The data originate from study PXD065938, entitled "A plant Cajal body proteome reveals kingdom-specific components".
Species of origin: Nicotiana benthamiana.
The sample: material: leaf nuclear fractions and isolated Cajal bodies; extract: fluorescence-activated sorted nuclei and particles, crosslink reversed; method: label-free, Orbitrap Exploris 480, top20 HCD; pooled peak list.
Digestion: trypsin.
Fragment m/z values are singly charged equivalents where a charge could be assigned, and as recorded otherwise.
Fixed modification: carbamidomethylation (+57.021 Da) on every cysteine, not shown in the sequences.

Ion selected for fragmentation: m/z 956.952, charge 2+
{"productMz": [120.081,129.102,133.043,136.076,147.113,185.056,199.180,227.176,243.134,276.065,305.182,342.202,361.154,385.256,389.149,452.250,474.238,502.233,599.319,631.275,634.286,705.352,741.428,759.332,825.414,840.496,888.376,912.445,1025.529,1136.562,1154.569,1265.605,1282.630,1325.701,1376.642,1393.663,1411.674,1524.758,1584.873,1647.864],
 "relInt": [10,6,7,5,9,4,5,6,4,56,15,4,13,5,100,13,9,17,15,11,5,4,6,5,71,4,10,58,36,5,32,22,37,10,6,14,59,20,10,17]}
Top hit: CDLLEQELSPEFFGTK
Assignment confidence: confident, 99%
Close rivals: none close
Formula: C85H129N19O29S
Explained intensity: 90%
Bonds covered: 12 of 15
Measured neutral mass: 1911.889 Da
Fragment matches: 389.149 -> b3, 825.414 -> y7, 1411.674 -> y12, 912.445 -> y8, 276.065 -> b2, 1282.630 -> y11, 1025.529 -> y9, 1154.569 -> y10, 1265.605 -> y11-NH3, 1524.758 -> y13, 502.233 -> b4, 599.319 -> y5, 305.182 -> y3, 1393.663 -> y12-H2O, 452.250 -> y4, 361.154 -> a3, 631.275 -> b5, 120.081 -> F immonium, 888.376 -> b7, 474.238 -> a4, 147.113 -> y1, 133.043 -> a1, 227.176 -> internal-LL, 129.102 -> y1-H2O, 759.332 -> b6, 199.180 -> internal-LL-CO, 1136.562 -> y10-H2O, 243.134 -> internal-LE, 342.202 -> internal-DLL